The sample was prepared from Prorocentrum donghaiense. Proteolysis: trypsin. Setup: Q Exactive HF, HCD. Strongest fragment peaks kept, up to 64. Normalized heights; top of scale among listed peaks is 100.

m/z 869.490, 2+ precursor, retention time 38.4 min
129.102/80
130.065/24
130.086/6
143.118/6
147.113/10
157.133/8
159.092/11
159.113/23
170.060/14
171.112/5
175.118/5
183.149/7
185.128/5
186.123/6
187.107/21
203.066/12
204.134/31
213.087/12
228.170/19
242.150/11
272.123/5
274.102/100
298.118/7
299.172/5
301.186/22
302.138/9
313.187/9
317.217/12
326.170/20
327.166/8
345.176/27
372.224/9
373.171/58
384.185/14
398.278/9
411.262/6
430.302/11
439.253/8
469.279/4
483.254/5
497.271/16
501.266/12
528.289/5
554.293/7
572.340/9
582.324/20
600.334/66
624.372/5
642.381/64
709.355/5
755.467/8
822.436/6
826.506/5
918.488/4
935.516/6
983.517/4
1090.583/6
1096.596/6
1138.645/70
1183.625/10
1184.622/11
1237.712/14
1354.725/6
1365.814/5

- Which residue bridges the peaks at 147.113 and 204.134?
  The step is 57.021; glycine (G) has residue mass 57.021 and matches it.

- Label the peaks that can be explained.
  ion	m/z
y1+	147.113
y2+	204.134
y3+	317.217
y4+	430.302
y6+	642.381
y7+	755.467
y8+	826.506
y11+	1138.645
y12+	1237.712
y13+	1365.814
b2+	203.066
b3+	274.102
b4+	373.171
b5+	501.266
b6+	600.334
b10+	983.517
b11+	1096.596
y1-H2O+	129.102
y1-NH3+	130.086
y2-H2O+	186.123
y2-NH3+	187.107
y6-H2O+	624.372
b5-H2O+	483.254
b6-H2O+	582.324
a4+	345.176
a6+	572.340
int(AV-CO)	143.118
int(AL-CO)	157.133
int(AV)	171.112
int(AL)	185.128
int(PD)	213.087
int(VK)	228.170
int(NAL)	299.172
int(LPD)	326.170
int(PTNA)	384.185
int(AVKV)	398.278
int(LPDL)	439.253
int(PTNAL)	497.271

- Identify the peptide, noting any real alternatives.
  SDAVKVPTNALPDLIGK
Conf.: 99%

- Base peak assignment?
  Ion: b3+. m/z: 274.102. Corresponds to the first 3 residues (SDA), charge 1+.

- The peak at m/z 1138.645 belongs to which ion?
  Peak at m/z 1138.645, assigned y11+: the last 11 residues (PTNALPDLIGK), charge 1+.